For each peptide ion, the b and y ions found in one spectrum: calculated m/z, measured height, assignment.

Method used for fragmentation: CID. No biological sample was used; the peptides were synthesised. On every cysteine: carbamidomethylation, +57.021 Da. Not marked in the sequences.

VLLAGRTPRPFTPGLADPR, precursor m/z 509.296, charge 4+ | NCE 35
175.119 19 = y1
194.103 2 = y3++
213.160 63 = b2
229.622 48 = y4++
272.172 714 = y2
286.164 35 = y5++
305.705 4 = b6++
322.207 8 = b9+++
326.244 17 = b3
354.557 5 = b10+++
356.229 4 = b7++
363.201 227 = y7++
387.199 125 = y3
397.281 16 = b4
403.580 8 = b11+++
404.756 5 = b8++
409.560 10 = y11+++
437.263 43 = b12+++
454.302 167 = b5
458.236 313 = y4
475.593 12 = y13+++
482.806 27 = b9++
487.259 57 = y9++
488.621 234 = b14+++
526.316 365 = b15+++
527.627 17 = y14+++
531.333 10 = b10++
535.785 23 = y10++
546.634 22 = y15+++
549.995 437 = b16+++
570.313 56 = y16+++
571.320 54 = y5
588.337 456 = b17+++
604.867 64 = b11++
608.008 358 = y17+++
610.404 22 = b6
613.836 13 = y11++
620.688 13 = b18+++
628.341 82 = y6
645.702 30 = y18+++
655.391 815 = b12++
662.362 37 = y12++
703.917 4 = b13++
711.451 8 = b7
712.886 10 = y13++
725.394 27 = y7
732.428 999 = b14++
788.970 348 = b15++
790.936 5 = y14++
808.504 2 = b8
819.447 2 = y15++
824.488 7 = b16++
826.442 3 = y8
854.966 6 = y16++
882.002 1 = b17++
930.528 1 = b18++
968.050 2 = y18++

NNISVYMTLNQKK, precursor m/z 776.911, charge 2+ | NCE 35
229.093 88 = b2
275.208 10 = y2
342.177 278 = b3
366.224 11 = y6++
403.266 27 = y3
429.209 65 = b4
513.276 25 = y8++
517.309 208 = y4
528.278 32 = b5
562.810 20 = y9++
606.326 131 = y10++
630.393 209 = y5
662.868 340 = y11++
691.341 62 = b6
703.858 26 = b12++
719.890 115 = y12++
731.441 430 = y6
822.381 44 = b7
862.482 430 = y7
923.429 74 = b8
1025.545 999 = y8
1036.513 36 = b9
1124.613 310 = y9
1150.556 9 = b10
1211.645 973 = y10
1278.615 53 = b11
1324.729 118 = y11
1406.710 46 = b12

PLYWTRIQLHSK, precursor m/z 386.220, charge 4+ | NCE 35
147.113 22 = y1
162.101 1 = y4+++
186.106 26 = y3++
204.787 7 = y5+++
211.144 133 = b2
234.145 59 = y2
242.482 22 = y6+++
242.648 22 = y4++
294.515 12 = y7+++
306.677 21 = y5++
328.198 18 = y8+++
363.219 45 = y6++
371.204 115 = y3
374.207 43 = b3
390.224 9 = y9+++
409.221 25 = b6++
436.912 54 = b10+++
441.269 38 = y7++
444.579 467 = y10+++
465.763 97 = b7++
465.923 97 = b11+++
482.273 36 = y11+++
484.288 44 = y4
491.793 509 = y8++
529.793 80 = b8++
560.287 22 = b4
584.833 999 = y9++
612.346 11 = y5
654.864 3 = b10++
661.334 1 = b5
666.365 196 = y10++
725.430 7 = y6
817.436 6 = b6
930.520 2 = b7
982.579 1 = y8
1058.578 2 = b8

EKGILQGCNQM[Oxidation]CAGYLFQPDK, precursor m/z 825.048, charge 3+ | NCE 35
244.129 6 = y4++
258.145 26 = b2
262.140 31 = y2
271.171 3 = b5++
315.166 2 = b3
317.663 2 = y5++
335.200 6 = b6++
359.193 538 = y3
374.205 3 = y6++
428.250 43 = b4
484.248 13 = y8++
487.251 152 = y4
519.766 9 = y9++
541.334 92 = b5
564.777 15 = b10++
599.782 25 = y10++
634.320 465 = y5
638.295 58 = b11++
669.393 172 = b6
673.299 117 = y11++
718.310 90 = b12++
726.414 35 = b7
737.329 73 = y12++
747.404 358 = y6
753.829 196 = b13++
782.339 110 = b14++
794.350 115 = y13++
863.871 55 = b15++
874.365 65 = y14++
886.445 65 = b8
902.876 578 = y15++
910.467 212 = y7
920.413 146 = b16++
966.906 239 = y16++
967.488 999 = y8
993.947 96 = b17++
1000.488 52 = b9
1038.526 239 = y9
1057.976 489 = b18++
1079.990 28 = y18++
1106.503 22 = b19++
1128.547 61 = b10
1164.016 32 = b20++
1172.548 20 = y20++
1198.556 234 = y10
1275.582 34 = b11
1345.592 56 = y11
1435.613 3 = b12
1473.650 5 = y12
1563.671 4 = b14
1587.693 6 = y13
1726.735 9 = b15
1747.724 1 = y14
1804.745 3 = y15
1839.819 1 = b16

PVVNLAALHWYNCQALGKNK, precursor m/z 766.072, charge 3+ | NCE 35
261.156 38 = y2
280.182 5 = y5++
296.197 96 = b3
389.251 16 = y3
410.240 95 = b4
446.272 63 = y4
458.274 59 = b9++
459.745 13 = y8++
523.324 145 = b5
551.314 62 = b10++
559.356 112 = y5
594.361 54 = b6
598.298 45 = y10++
630.393 50 = y6
665.398 65 = b7
689.867 47 = b12++
691.338 208 = y11++
758.452 17 = y7
759.867 53 = y12++
778.482 51 = b8
816.409 138 = y13++
833.912 36 = b14++
851.928 375 = y14++
869.430 106 = b15++
887.446 863 = y15++
915.541 74 = b9
918.483 60 = y8
925.972 40 = b16++
943.988 342 = y16++
954.483 39 = b17++
1001.010 999 = y17++
1018.530 66 = b18++
1032.526 117 = y9
1100.078 176 = y19++
1101.620 128 = b10
1195.589 102 = y10
1378.727 14 = b12
1381.668 44 = y11
1518.727 23 = y12
1538.757 3 = b13
1631.811 2 = y13
1666.816 4 = b14
1737.853 8 = b15
1886.969 2 = y16
1907.958 1 = b17

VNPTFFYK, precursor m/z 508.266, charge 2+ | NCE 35
147.113 1 = y1
214.119 282 = b2
310.176 5 = y2
311.171 3 = b3
401.710 183 = y6++
412.219 3 = b4
457.245 7 = y3
458.732 30 = y7++
559.287 2 = b5
604.313 14 = y4
705.361 12 = y5
706.356 4 = b6
802.413 999 = y6
869.419 4 = b7
916.456 10 = y7

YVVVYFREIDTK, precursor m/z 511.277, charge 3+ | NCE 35
147.113 2 = y1
182.097 1 = y3++
248.160 126 = y2
263.139 200 = b2
303.161 1 = y5++
362.207 42 = b3
363.187 11 = y3
381.211 5 = y6++
454.745 18 = y7++
461.276 22 = b4
464.258 5 = b7++
476.271 7 = y4
528.779 7 = b8++
536.277 71 = y8++
585.811 135 = y9++
605.314 6 = y5
624.339 9 = b5
635.346 999 = y10++
642.835 269 = b10++
684.880 79 = y11++
693.359 6 = b11++
761.415 3 = y6
771.408 3 = b6
908.484 3 = y7
927.509 2 = b7
1056.551 2 = b8
1071.547 1 = y8
1169.635 1 = b9
1170.615 1 = y9

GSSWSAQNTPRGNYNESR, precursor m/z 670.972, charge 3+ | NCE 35
196.100 4 = y3++
232.093 4 = b3
253.122 3 = y4++
262.151 26 = y2
391.194 12 = y3
418.172 34 = b4
420.186 4 = y7++
498.236 12 = y8++
505.204 42 = b5
505.237 42 = y4
546.763 260 = y9++
576.241 25 = b6
586.776 7 = b11++
597.286 153 = y10++
615.286 5 = b12++
654.308 241 = y11++
704.300 23 = b7
718.337 258 = y12++
753.840 452 = b14++
753.856 452 = y13++
782.343 5 = y6
797.372 999 = y14++
810.861 3 = b15++
818.343 21 = b8
839.364 12 = y7
875.382 18 = b16++
890.411 273 = y15++
919.390 37 = b9
933.927 119 = y16++
1016.443 1 = b10
1092.518 1 = y9
1172.544 2 = b11

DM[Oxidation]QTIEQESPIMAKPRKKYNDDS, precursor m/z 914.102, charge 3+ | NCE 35
263.070 16 = b2
336.104 1 = y3
371.156 5 = y6++
391.128 29 = b3
435.204 6 = y7++
450.147 9 = y4
492.176 61 = b4
513.254 5 = y8++
561.781 27 = y9++
605.260 40 = b5
613.210 28 = y5
625.828 34 = y10++
661.347 28 = y11++
726.867 38 = y12++
734.303 28 = b6
741.305 25 = y6
783.409 33 = y13++
831.935 65 = y14++
858.403 47 = b15++
862.361 123 = b7
869.400 74 = y7
875.451 446 = y15++
936.453 4 = b16++
939.973 173 = y16++
991.404 27 = b8
1000.501 17 = b17++
1004.002 231 = y17++
1025.501 8 = y8
1064.548 28 = b18++
1068.523 999 = y18++
1078.436 12 = b9
1122.554 70 = y9
1125.065 471 = y19++
1175.589 404 = y20++
1203.101 3 = b20++
1239.618 184 = y21++
1250.649 13 = y10
1260.615 9 = b21++
1288.573 6 = b11
1313.136 7 = y22++
1321.686 7 = y11
1419.613 2 = b12
1452.726 7 = y12
1490.650 5 = b13
1565.810 2 = y13
1618.745 2 = b14
1662.863 3 = y14
1749.895 1 = y15

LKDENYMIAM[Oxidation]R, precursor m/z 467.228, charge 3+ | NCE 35
161.581 1 = y2++
175.119 9 = y1
179.110 1 = b3++
197.099 27 = y3++
242.186 41 = b2
253.641 172 = y4++
300.653 7 = b5++
319.162 174 = y5++
322.154 69 = y2
357.213 13 = b3
382.185 161 = b6++
393.191 713 = y3
400.693 71 = y6++
447.705 504 = b7++
457.715 212 = y7++
486.256 26 = b4
504.247 334 = b8++
506.276 999 = y4
522.236 14 = y8++
539.766 46 = b9++
579.750 50 = y9++
600.299 32 = b5
613.283 22 = b10++
637.316 185 = y5
643.797 10 = y10++
763.362 248 = b6
800.379 4 = y6
894.403 188 = b7
1007.487 20 = b8
1078.524 1 = b9

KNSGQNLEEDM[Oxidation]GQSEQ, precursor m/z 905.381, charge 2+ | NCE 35
276.119 26 = y2
330.177 14 = b3
363.151 136 = y3
387.199 25 = b4
436.217 4 = b8++
491.210 25 = y4
515.257 152 = b5
548.231 143 = y5
558.252 2 = b10++
629.300 159 = b6
631.770 41 = b11++
660.280 27 = b12++
695.266 285 = y6
724.310 209 = b13++
742.384 750 = b7
767.826 172 = b14++
810.293 502 = y7
832.347 902 = b15++
871.427 999 = b8
939.336 453 = y8
1000.469 708 = b9
1068.379 570 = y9
1115.496 500 = b10
1181.463 189 = y10
1262.532 405 = b11
1295.506 217 = y11
1319.553 144 = b12
1423.564 31 = y12
1447.612 711 = b13
1480.586 65 = y13
1534.644 186 = b14
1567.618 97 = y14
1663.686 114 = b15
1681.661 4 = y15

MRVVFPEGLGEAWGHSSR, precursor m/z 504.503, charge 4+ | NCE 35
144.578 1 = b2++
175.095 11 = y3++
175.119 11 = y1
243.625 13 = y4++
243.646 13 = b4++
262.151 8 = y2
267.465 5 = y7+++
272.135 8 = y5++
288.149 8 = b2
310.479 3 = y8+++
317.181 59 = b5++
329.486 6 = y9+++
349.183 8 = y3
365.707 114 = b6++
367.181 39 = y10+++
386.188 37 = y11+++
387.217 14 = b3
400.694 25 = y7++
429.202 12 = y12+++
430.228 212 = b7++
458.739 135 = b8++
461.553 999 = y13+++
465.215 61 = y8++
486.242 253 = y4
486.286 253 = b4
493.726 652 = y9++
515.281 159 = b9++
543.263 12 = y5
543.599 12 = y15+++
543.792 36 = b10++
550.268 82 = y10++
556.277 8 = b15+++
576.622 9 = y16+++
578.778 638 = y11++
585.287 13 = b16+++
608.313 35 = b11++
614.298 11 = b17+++
628.655 30 = y17+++
633.354 378 = b5
643.300 153 = y12++
691.826 240 = y13++
729.343 6 = y6
730.407 6 = b6
765.360 19 = y14++
765.382 19 = b14++
800.380 8 = y7
859.449 25 = b7
864.429 2 = y16++
877.428 7 = b16++
916.471 36 = b8
1029.555 1 = b9
1099.528 1 = y10

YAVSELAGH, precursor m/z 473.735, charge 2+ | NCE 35
156.077 72 = y1
199.113 1 = y4++
213.098 55 = y2
235.108 710 = b2
284.135 97 = y3
334.176 243 = b3
356.685 105 = y7++
392.203 76 = y8++
397.219 183 = y4
421.208 58 = b4
526.262 138 = y5
550.251 65 = b5
613.294 830 = y6
663.335 55 = b6
712.362 999 = y7
734.372 40 = b7
783.400 75 = y8
791.393 23 = b8

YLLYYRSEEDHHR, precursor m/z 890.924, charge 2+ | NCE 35
277.155 19 = b2
312.178 19 = y2
390.239 18 = b3
449.237 721 = y3
455.194 1 = y7++
533.245 3 = y8++
553.302 9 = b4
564.264 107 = y4
609.295 1 = b9++
614.776 7 = y9++
693.306 68 = y5
696.308 10 = y10++
716.365 7 = b5
735.338 17 = b11++
752.850 17 = y11++
803.868 34 = b12++
809.392 5 = y12++
822.349 12 = y6
872.466 61 = b6
909.381 52 = y7
959.499 11 = b7
1065.482 3 = y8
1088.541 89 = b8
1217.584 134 = b9
1228.545 3 = y9
1332.611 999 = b10
1391.609 1 = y10
1469.670 55 = b11
1504.693 1 = y11
1606.729 105 = b12